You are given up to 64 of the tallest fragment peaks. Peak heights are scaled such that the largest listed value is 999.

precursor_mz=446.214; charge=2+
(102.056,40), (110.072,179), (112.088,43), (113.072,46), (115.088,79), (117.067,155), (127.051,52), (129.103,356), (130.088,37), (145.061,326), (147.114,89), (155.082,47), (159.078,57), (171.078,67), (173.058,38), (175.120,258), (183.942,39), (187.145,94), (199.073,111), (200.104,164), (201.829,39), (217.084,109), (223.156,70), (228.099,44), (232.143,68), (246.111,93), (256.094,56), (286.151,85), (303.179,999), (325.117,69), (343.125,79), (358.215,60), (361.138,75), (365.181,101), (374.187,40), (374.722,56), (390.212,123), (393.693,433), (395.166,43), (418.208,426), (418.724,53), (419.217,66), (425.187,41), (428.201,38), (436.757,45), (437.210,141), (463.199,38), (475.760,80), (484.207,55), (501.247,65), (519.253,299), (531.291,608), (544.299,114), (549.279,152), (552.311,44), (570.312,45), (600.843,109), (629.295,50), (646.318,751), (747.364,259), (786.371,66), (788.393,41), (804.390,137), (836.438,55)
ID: SGTDLDQR (99%)
Formula: C34H58N12O16
Calculated mass: 890.4094 Da
Explained intensity: 63%
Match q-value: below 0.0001
Neutral mass: 890.413 Da
Residues whose order the peaks leave open: none
Ions assigned:
ion	m/z
y(2)	303.179
y(5)	646.318
y(4)	531.291
y(7)-18^2	393.693
y(3)	418.208
b(2)	145.061
y(6)	747.364
y(1)	175.120
a(2)	117.067
p-18^2	437.210
y(7)	804.390
int(TD-18)	199.073
int(TD)	217.084
y(6)-18^2	365.181
b(3)	246.111
y(2)-17	286.151
b(4)-18	343.125
b(4)	361.138
y(7)-18	786.371
int(GT)	159.078
b(2)-18	127.051
y(5)-17	629.295
b(3)-18	228.099
immonium R-17	112.088
y(6)^2	374.187

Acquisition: The sample was prepared from Acididesulfobacillus acetoxydans. The sample: strain: DSM 29876; material: cells; medium: anoxic basal medium with glycerol and yeast extract; time: mid-exponential phase; treatment: sulfate as electron acceptor (20 mM sulfate). The peptides result from digestion with trypsin. Fragmentation was carried out by HCD, with Orbitrap Exploris 480 as the instrument.